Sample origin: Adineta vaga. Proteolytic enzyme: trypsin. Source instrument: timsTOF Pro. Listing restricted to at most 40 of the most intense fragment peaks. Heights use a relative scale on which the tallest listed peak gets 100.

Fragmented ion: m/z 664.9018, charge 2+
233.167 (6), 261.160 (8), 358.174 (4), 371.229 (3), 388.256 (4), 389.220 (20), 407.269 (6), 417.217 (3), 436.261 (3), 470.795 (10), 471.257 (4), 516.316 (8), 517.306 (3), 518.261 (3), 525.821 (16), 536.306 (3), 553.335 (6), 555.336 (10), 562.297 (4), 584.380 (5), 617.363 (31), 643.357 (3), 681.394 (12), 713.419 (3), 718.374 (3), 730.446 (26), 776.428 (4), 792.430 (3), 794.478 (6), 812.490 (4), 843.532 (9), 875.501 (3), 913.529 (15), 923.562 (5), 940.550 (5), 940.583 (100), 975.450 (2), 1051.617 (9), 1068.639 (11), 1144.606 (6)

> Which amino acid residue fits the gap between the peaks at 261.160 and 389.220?
The gap comes to 128.060. The residue that fits is glutamine (Q), residue mass 128.059.

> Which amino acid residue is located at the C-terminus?
K = lysine.

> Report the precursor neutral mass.
Applying (m/z − 1.00728) × 2 yields 1327.789 Da.

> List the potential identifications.
1) FLQPIITQQLK | near certain, 99%

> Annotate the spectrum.
a2 (233.167) | b2 (261.160) | int TQQ (358.174) | y3-NH3 (371.229) | y3 (388.256) | b3 (389.220) | y8(2+) (470.795) | int ITQQ (471.257) | y4 (516.316) | y9-H2O(2+) (525.821) | int PIITQ (553.335) | y5 (617.363) | int PIITQQ (681.394) | y6-NH3 (713.419) | y6 (730.446) | y7 (843.532) | y8-NH3 (923.562) | y8 (940.583) | y9-NH3 (1051.617) | y9 (1068.639)

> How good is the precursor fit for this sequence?
With a calculated m/z of 664.9005, the error comes to +2.0 ppm.

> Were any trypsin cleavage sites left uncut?
None.

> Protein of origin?
Nuclear pore complex protein Nup205-like protein (EDS130_LOCUS30237, A0A814V703, Adineta ricciae), residues 707 to 717; it is shared, with other genes numbering 5.

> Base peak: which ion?
The peak at m/z 940.583 comes from y8, that is, the last 8 residues (PIITQQLK), charge 1+.